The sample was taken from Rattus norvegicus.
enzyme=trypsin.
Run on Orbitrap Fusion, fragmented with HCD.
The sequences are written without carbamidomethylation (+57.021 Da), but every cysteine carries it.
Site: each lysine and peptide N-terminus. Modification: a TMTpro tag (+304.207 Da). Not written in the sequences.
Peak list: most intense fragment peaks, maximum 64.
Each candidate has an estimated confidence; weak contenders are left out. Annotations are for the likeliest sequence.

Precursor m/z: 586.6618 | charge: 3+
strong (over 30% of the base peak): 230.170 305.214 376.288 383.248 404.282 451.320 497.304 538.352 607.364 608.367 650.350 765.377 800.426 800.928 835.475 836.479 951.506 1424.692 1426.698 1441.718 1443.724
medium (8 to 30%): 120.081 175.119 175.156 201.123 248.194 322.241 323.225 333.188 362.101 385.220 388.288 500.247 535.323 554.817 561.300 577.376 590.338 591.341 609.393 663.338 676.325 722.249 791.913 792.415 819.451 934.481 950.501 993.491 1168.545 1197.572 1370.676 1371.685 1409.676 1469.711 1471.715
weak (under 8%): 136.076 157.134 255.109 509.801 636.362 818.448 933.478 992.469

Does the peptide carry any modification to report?
No, nothing to report.

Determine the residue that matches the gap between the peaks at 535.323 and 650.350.
The step is 115.027; aspartate (D) has residue mass 115.027 and matches it.

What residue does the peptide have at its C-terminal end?
K (lysine).

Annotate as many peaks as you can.
y1 451.320, y2 538.352, y3 609.393, y4++ 383.248, y6++ 497.304, y7++ 554.817, b1 404.282, b2 535.323, b3 650.350, b4 765.377, b6 993.491, a1 376.288, internal-MDD 362.101, internal-LDR 385.220, internal-DLDR 500.247, tag ion 305.214

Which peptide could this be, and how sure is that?
VMDDLDRASK, near certain

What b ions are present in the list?
b1, b2, b3, b4 and b6.

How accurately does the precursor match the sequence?
Using the theoretical m/z of 586.6619, one obtains an error of -0.2 ppm.

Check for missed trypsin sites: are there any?
1 (after R7).